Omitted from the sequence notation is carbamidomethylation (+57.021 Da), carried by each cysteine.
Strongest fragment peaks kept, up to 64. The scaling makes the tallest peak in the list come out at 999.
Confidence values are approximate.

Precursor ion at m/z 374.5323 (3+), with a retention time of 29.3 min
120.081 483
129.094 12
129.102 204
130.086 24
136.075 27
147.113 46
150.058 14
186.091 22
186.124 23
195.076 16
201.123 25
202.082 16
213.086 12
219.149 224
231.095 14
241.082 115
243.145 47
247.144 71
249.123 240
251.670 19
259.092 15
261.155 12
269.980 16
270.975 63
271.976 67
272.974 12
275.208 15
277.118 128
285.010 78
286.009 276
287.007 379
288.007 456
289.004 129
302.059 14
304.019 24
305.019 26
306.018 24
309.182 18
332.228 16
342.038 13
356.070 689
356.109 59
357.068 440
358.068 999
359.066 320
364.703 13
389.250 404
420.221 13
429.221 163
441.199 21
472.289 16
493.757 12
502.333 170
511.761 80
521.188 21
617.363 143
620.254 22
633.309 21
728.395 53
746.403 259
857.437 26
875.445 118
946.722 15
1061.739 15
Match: VFEEDIGGKK - 99%
PTMs: none
Molecular formula: C50H80N12O17
Theoretical neutral mass: 1120.5764 Da
Precursor error: -1.2 ppm
Intensity explained: 35%
Bonds covered: 9 of 9
Protein: Glycerol-3-phosphate dehydrogenase [NAD(+)], cytoplasmic (GPD1, P21695)
Protein positions: 40-49
Taxon: Homo sapiens
Residues whose order the peaks leave open: none
Annotated peaks:
120.081 483 "Imm-F"
129.094 12 "?"
129.102 204 "y1-18"
130.086 24 "y1-17"
136.075 27 "?"
147.113 46 "y1"
150.058 14 "?"
186.091 22 "?"
186.124 23 "?"
195.076 16 "?"
201.123 25 "?"
202.082 16 "?"
213.086 12 "?"
219.149 224 "a2"
231.095 14 "?"
241.082 115 "?"
243.145 47 "internal GGK"
247.144 71 "b2"
249.123 240 "?"
251.670 19 "y5^2"
259.092 15 "?"
261.155 12 "?"
269.980 16 "?"
270.975 63 "?"
271.976 67 "?"
272.974 12 "?"
275.208 15 "y2"
277.118 128 "?"
285.010 78 "?"
286.009 276 "?"
287.007 379 "?"
288.007 456 "?"
289.004 129 "?"
302.059 14 "?"
304.019 24 "?"
305.019 26 "?"
306.018 24 "?"
309.182 18 "y6^2"
332.228 16 "y3"
342.038 13 "?"
356.070 689 "?"
356.109 59 "?"
357.068 440 "?"
358.068 999 "?"
359.066 320 "?"
364.703 13 "y7-18^2"
389.250 404 "y4"
420.221 13 "?"
429.221 163 "y8-18^2"
441.199 21 "?"
472.289 16 "?"
493.757 12 "?"
502.333 170 "y5"
511.761 80 "y9^2"
521.188 21 "internal FEED"
617.363 143 "y6"
620.254 22 "b5"
633.309 21 "?"
728.395 53 "y7-18"
746.403 259 "y7"
857.437 26 "y8-18"
875.445 118 "y8"
946.722 15 "?"
1061.739 15 "?"

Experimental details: The sample analysed here came from Homo sapiens. The fragments were produced by HCD.